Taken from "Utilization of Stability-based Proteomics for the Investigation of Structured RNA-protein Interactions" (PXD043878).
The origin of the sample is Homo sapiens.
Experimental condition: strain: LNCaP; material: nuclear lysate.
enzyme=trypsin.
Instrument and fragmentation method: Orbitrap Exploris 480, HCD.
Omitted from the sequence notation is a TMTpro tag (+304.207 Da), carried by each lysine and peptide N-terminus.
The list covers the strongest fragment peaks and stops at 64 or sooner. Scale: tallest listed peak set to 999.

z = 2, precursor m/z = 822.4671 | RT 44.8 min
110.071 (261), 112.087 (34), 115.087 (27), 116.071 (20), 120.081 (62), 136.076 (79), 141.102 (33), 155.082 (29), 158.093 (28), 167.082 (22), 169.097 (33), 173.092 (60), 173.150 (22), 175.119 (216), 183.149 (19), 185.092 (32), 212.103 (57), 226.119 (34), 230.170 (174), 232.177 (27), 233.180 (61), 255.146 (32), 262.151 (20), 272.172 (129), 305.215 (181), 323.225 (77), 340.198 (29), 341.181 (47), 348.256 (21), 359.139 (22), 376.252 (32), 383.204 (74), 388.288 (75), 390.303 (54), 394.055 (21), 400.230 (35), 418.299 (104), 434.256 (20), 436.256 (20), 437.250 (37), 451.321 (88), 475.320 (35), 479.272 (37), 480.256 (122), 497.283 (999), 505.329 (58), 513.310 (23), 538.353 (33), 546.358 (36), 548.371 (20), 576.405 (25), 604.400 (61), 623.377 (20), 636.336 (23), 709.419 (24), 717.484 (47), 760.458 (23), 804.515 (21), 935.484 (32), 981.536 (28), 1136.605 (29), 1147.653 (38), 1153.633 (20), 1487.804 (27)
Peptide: LSVISVEDPPQR [95%]
PTMs: only the fixed ones
Formula: C66[13C]7H123N17[15N]2O23
Calculated monoisotopic mass: 1642.9215 Da
Error: -1.1 ppm
Share of listed intensity explained: 51%
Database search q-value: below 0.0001
Protein match: Electron transfer flavoprotein subunit beta (ETFB, P38117)
Protein positions: 222-233
Taxon: Homo sapiens
Observed mass: 1642.920 Da
Interpreted peaks: 112.087 is R-NH3 immonium, 158.093 is y(1)-NH3, 175.119 is y(1), 226.119 is int PQ, 305.215 is tag ion, 383.204 is y(3)-NH3, 390.303 is a(1), 400.230 is y(3), 418.299 is b(1), 479.272 is y(4)-H2O, 480.256 is y(4)-NH3, 497.283 is y(4), 505.329 is b(2), 576.405 is a(3), 604.400 is b(3), 717.484 is b(4), 804.515 is b(5), 1147.653 is b(8)